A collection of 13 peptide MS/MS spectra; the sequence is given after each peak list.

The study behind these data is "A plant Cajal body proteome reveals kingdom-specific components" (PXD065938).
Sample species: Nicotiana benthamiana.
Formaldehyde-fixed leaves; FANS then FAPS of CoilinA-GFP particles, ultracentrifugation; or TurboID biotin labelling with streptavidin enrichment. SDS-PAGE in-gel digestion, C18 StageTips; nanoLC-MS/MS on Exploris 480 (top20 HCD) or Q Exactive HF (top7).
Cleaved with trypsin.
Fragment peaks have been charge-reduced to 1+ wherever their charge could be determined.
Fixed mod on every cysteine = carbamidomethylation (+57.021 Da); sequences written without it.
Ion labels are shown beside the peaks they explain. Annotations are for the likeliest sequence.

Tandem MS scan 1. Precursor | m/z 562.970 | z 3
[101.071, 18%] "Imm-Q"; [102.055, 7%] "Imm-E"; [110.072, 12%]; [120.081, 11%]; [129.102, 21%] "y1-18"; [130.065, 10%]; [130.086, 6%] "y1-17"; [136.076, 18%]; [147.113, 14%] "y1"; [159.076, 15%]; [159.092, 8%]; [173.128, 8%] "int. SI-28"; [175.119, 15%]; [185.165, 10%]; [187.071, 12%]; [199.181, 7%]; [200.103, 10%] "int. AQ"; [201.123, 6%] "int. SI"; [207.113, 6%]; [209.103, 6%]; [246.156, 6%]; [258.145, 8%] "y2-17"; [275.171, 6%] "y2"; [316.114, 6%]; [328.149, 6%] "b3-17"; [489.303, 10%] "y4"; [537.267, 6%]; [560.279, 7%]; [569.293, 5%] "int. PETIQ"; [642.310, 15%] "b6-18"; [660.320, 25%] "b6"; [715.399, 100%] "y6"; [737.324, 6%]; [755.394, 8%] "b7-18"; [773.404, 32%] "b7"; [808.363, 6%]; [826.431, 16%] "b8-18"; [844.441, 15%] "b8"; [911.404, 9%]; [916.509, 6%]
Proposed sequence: KSEVESIAQPETIQK
Match confidence: very strong, 99%
Next best: none close
Molecular formula: C72H123N19O27
Theoretical neutral mass: 1685.8836 Da

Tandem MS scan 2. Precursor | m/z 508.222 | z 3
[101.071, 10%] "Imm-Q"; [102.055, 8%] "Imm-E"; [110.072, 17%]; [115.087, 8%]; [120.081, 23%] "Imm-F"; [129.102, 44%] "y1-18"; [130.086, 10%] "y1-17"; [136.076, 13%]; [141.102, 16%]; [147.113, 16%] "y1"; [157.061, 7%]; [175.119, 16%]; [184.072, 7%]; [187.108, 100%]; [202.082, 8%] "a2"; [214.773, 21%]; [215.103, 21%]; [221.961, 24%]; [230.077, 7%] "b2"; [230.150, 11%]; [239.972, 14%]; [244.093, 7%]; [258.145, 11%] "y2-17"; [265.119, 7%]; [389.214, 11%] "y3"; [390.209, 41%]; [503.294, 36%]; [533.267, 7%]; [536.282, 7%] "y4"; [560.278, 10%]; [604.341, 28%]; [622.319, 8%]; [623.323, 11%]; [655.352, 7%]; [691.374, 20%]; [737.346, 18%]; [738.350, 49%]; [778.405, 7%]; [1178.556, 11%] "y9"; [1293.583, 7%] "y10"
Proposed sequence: NDDERQDNFNQK
Match confidence: strong, 90%
Next best: none close
Molecular formula: C60H91N21O26
Theoretical neutral mass: 1521.6444 Da
Source protein: Poly(U)-specific endoribonuclease-B-like isoform X1 (LOC107795011, A0A1S4A902)

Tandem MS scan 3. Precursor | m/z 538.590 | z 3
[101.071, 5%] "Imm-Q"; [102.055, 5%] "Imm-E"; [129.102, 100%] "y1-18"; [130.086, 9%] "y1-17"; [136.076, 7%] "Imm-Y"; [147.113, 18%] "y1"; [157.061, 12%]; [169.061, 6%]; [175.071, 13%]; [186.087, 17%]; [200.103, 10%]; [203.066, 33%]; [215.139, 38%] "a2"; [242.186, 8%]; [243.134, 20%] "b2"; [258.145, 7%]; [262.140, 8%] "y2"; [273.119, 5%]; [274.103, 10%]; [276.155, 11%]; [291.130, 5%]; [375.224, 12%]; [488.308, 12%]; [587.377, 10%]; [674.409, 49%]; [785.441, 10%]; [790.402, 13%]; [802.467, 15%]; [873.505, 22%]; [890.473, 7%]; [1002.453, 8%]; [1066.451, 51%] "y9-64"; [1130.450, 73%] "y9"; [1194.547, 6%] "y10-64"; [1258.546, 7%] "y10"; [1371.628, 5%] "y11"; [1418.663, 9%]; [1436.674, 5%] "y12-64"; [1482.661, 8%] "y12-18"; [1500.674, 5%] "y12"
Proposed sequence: IELKPGYM(+15.99)M(+15.99)EQDK
Match confidence: very strong, 98%
Next best: none close
Molecular formula: C69H112N16O24S2
Theoretical neutral mass: 1612.7477 Da

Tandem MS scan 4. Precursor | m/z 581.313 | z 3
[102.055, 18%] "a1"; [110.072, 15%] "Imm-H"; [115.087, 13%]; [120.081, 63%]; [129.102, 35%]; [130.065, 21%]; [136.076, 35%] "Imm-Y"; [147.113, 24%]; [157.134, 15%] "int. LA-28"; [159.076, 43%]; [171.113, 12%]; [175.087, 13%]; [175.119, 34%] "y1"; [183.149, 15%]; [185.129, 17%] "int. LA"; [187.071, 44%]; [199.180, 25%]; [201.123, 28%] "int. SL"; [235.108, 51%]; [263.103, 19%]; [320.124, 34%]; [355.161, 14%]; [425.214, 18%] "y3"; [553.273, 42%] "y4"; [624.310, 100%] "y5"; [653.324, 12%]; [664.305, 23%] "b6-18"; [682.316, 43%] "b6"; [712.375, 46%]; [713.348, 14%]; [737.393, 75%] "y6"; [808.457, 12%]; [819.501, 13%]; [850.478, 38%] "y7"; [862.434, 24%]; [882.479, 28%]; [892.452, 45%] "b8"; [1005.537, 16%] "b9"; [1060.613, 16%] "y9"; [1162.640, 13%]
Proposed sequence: EHSQSLPLLLAQYSR
Match confidence: very strong, 99%
Next best: none close
Molecular formula: C77H124N22O24
Theoretical neutral mass: 1740.9159 Da

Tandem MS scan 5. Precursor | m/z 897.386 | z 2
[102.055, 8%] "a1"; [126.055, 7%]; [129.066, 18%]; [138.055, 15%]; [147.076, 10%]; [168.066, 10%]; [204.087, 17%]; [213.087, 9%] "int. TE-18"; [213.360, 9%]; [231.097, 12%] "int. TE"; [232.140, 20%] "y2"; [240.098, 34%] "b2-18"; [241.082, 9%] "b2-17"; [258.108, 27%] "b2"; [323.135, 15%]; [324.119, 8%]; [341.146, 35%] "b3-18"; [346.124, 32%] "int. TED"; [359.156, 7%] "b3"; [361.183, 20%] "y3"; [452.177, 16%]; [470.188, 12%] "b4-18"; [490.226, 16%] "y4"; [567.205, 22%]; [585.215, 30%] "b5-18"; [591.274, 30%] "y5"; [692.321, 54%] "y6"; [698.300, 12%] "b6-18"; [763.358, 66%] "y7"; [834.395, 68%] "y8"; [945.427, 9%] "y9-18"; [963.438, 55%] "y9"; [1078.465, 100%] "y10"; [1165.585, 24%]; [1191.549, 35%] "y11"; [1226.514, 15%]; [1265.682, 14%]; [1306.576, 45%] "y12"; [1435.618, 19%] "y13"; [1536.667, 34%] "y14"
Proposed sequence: EQTEDLDEAATTEEGR
Match confidence: very strong, 99%
Next best: none close
Molecular formula: C70H112N20O35
Theoretical neutral mass: 1792.7599 Da

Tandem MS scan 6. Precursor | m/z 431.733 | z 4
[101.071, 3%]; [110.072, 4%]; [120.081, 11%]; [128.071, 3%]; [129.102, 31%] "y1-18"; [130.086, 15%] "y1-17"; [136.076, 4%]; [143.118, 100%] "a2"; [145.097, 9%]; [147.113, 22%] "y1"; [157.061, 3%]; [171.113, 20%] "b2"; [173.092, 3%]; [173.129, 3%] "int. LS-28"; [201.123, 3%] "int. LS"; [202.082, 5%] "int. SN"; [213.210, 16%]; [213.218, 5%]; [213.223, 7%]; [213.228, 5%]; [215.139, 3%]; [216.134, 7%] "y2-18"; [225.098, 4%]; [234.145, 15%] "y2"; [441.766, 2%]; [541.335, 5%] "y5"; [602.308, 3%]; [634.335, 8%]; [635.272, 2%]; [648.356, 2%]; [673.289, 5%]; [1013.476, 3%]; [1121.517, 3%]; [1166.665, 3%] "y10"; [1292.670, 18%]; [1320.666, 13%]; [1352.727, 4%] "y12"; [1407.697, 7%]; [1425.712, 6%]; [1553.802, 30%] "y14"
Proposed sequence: GLSNADREPSRPPISK
Match confidence: strong, 90%
Next best: none close
Molecular formula: C72H122N24O25
Theoretical neutral mass: 1722.9013 Da
Source protein: mitogen-activated protein kinase (LOC104245724, A0A1U7Y6D2)

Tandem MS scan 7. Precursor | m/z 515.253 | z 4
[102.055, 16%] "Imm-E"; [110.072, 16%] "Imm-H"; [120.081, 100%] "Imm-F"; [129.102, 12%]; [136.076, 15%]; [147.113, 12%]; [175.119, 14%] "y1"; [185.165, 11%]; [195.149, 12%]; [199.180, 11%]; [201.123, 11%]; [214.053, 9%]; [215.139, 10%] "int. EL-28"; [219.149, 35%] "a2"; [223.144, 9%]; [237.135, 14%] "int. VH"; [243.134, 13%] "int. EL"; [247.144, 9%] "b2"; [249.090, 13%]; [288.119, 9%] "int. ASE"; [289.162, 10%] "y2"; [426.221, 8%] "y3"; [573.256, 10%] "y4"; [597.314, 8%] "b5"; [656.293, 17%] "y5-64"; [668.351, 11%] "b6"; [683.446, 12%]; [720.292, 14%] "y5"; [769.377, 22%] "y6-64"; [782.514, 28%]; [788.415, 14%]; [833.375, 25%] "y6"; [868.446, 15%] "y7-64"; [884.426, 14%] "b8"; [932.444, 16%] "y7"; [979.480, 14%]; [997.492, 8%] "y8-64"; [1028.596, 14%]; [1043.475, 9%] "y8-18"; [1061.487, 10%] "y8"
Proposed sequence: FVVHNASELEVLM(+15.99)M(+15.99)HNR
Match confidence: very strong, 99%
Next best: none close
Molecular formula: C88H140N26O27S2
Theoretical neutral mass: 2056.9823 Da
Source protein: 60S ribosomal protein L32-1 (LOC104246097, A0A1U7YAK1)

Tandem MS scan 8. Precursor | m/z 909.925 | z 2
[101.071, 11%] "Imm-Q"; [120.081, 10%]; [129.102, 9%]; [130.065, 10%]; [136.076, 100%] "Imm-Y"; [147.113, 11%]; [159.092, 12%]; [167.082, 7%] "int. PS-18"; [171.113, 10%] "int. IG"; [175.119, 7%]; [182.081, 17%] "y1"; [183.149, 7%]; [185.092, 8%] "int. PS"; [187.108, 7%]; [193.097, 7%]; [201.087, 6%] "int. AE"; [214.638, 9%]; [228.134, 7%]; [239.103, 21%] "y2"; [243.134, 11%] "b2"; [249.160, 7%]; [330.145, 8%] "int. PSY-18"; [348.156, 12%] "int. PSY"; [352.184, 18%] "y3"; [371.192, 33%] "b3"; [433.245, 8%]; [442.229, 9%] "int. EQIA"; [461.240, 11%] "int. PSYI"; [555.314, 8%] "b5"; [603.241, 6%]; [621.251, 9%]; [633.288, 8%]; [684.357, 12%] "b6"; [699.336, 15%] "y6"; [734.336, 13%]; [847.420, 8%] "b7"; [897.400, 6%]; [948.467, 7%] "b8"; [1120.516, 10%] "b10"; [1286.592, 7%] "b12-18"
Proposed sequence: LEQIAEYTGDPSYIGY
Match confidence: very strong, 99%
Next best: none close
Molecular formula: C83H119N17O29
Theoretical neutral mass: 1817.8360 Da

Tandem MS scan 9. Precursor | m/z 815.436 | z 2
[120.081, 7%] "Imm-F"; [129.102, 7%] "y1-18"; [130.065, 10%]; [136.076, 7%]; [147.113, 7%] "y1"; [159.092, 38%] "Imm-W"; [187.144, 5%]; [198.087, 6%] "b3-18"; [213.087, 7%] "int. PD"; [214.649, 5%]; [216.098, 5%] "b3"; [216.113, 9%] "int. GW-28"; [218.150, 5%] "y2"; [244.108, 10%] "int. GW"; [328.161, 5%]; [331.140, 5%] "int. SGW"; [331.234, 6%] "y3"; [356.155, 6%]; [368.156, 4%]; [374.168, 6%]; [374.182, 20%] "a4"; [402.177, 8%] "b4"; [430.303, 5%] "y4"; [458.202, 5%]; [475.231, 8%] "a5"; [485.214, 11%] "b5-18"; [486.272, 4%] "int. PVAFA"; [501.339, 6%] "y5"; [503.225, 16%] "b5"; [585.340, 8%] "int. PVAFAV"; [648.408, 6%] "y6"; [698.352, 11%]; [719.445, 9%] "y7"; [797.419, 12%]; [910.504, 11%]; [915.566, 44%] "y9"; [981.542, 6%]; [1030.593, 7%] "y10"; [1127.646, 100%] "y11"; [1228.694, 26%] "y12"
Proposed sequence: ASGWTPDPVAFAVLAK
Match confidence: very strong, 99%
Next best: none close
Molecular formula: C77H116N18O21
Theoretical neutral mass: 1628.8562 Da
Source protein: Pentatricopeptide repeat-containing protein At5g46580, chloroplastic (LOC107811499, A0A1S4BSR5)

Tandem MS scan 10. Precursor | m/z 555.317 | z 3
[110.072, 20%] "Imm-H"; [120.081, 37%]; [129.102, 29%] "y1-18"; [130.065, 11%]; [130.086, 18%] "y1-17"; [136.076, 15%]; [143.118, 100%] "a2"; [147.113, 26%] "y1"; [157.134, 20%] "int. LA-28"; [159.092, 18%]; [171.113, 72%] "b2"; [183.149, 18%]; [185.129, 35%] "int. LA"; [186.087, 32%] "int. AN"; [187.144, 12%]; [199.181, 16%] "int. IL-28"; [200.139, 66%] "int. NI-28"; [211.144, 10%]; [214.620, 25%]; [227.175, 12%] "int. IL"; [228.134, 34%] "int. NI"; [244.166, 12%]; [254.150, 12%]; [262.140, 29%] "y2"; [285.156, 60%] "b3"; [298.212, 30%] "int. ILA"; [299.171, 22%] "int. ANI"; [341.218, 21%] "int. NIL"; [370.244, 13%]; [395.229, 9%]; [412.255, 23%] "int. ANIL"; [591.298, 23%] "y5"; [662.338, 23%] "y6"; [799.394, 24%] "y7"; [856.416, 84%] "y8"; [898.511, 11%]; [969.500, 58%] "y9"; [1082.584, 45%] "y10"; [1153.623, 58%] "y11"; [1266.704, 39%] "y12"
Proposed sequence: VANILALLGHASLEDK
Match confidence: very strong, 99%
Next best: none close
Molecular formula: C74H126N20O23
Theoretical neutral mass: 1662.9305 Da

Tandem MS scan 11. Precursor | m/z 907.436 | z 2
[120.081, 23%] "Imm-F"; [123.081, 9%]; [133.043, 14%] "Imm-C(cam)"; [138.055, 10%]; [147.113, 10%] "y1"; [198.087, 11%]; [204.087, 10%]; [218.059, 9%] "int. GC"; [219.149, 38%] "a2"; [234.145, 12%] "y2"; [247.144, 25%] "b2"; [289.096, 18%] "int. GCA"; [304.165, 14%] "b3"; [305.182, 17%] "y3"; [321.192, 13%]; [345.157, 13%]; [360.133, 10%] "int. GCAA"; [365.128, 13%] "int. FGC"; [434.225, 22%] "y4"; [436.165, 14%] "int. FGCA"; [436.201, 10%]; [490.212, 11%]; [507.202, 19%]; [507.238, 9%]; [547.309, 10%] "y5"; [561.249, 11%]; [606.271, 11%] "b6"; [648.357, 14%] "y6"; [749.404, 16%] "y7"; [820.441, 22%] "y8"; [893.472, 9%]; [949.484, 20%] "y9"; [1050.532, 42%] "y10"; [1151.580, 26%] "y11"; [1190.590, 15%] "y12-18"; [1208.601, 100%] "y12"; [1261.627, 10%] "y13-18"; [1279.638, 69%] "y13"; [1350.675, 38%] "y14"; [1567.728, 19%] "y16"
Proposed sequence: VFGCAAGTTEATTLEASK
Match confidence: very strong, 99%
Next best: none close
Molecular formula: C76H124N20O29S
Theoretical neutral mass: 1812.8564 Da

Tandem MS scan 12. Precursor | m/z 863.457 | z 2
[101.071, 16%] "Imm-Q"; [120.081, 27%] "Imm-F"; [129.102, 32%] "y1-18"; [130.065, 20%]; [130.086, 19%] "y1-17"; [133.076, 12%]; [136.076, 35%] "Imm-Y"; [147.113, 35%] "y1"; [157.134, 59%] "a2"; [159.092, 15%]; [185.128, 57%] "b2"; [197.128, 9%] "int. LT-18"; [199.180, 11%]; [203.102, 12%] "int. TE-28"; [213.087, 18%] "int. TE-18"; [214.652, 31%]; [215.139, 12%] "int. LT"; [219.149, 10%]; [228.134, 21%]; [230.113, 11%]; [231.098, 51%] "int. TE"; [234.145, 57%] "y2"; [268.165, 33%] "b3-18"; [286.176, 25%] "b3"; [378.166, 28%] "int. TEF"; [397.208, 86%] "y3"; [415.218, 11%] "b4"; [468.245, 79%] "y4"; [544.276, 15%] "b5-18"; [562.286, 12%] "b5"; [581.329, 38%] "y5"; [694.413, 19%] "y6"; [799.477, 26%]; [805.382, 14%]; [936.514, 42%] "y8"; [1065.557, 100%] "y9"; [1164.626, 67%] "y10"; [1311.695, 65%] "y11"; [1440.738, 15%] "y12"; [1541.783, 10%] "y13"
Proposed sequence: ALTEFVENQLLAYSK
Match confidence: very strong, 99%
Next best: none close
Molecular formula: C79H124N18O25
Theoretical neutral mass: 1724.8985 Da

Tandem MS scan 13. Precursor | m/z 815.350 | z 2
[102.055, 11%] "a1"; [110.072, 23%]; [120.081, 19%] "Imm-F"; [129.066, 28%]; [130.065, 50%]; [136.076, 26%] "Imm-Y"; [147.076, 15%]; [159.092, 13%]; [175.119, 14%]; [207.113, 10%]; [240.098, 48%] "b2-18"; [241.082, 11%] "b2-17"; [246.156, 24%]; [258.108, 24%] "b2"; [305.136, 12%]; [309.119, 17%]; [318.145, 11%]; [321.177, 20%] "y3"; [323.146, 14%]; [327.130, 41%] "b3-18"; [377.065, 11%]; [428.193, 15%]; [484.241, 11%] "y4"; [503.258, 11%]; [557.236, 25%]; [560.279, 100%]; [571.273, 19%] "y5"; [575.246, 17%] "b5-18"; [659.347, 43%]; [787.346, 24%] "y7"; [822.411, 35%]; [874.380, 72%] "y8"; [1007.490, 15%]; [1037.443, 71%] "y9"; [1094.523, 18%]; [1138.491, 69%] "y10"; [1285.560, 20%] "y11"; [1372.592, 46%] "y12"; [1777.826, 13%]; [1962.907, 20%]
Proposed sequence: EQSFTYSSESYSSK
Match confidence: very strong, 99%
Next best: none close
Molecular formula: C70H100N16O29
Theoretical neutral mass: 1628.6842 Da